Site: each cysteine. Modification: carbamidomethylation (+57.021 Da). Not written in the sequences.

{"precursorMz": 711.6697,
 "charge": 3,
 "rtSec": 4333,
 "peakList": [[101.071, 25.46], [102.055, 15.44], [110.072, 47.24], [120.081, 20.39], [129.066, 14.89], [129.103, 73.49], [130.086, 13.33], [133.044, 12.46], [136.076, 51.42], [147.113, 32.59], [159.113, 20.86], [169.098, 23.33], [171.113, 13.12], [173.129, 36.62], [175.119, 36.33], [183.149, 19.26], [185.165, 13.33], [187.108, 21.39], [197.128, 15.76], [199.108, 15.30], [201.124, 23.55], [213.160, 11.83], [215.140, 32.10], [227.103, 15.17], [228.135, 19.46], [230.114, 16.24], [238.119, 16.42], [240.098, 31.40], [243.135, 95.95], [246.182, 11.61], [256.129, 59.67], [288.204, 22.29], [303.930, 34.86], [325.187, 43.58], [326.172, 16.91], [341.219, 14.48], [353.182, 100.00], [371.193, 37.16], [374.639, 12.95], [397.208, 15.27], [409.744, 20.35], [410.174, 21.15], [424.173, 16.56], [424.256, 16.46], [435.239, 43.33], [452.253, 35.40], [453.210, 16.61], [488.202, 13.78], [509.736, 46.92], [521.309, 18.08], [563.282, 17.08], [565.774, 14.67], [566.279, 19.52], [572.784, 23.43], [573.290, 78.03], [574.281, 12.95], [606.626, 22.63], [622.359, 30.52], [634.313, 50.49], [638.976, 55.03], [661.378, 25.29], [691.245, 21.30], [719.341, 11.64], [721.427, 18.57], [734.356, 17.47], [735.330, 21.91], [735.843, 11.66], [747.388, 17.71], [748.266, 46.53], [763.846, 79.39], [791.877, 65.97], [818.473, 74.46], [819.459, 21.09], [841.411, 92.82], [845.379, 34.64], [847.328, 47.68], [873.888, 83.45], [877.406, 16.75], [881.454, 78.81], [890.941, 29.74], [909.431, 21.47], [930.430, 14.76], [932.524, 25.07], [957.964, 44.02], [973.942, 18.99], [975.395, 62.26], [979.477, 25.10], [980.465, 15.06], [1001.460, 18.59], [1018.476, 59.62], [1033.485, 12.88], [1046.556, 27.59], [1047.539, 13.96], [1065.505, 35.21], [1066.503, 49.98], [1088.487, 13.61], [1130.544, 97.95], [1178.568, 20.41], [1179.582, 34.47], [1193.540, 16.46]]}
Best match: VSSLGYGSGFCHPSYVPYR
Estimated probability: 0.99
Theoretical neutral mass: 2131.9786 Da
Mass error: +4.1 ppm
Matched intensity: 21%
Organism: Mus musculus
Peak annotations: 873.89 [y15^2], 763.85 [y13^2], 881.45 [y7], 256.13 [b3-H2O], 136.08 [immonium Y], 110.07 [immonium H], 435.24 [y3], 175.12 [y1], 845.38 [y14^2], 169.10 [b2-H2O], 735.33 [y12^2], 187.11 [b2], 159.11 [a2], 120.08 [immonium F], 973.94 [y17^2], 930.43 [y16^2], 133.04 [immonium C(cam)]

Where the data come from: Taxon: Mus musculus. Recorded for this sample: genotype: wild type; health: healthy. Cleaved with trypsin. The measurements used Q Exactive HF-X as the mass spectrometer and HCD for fragmentation.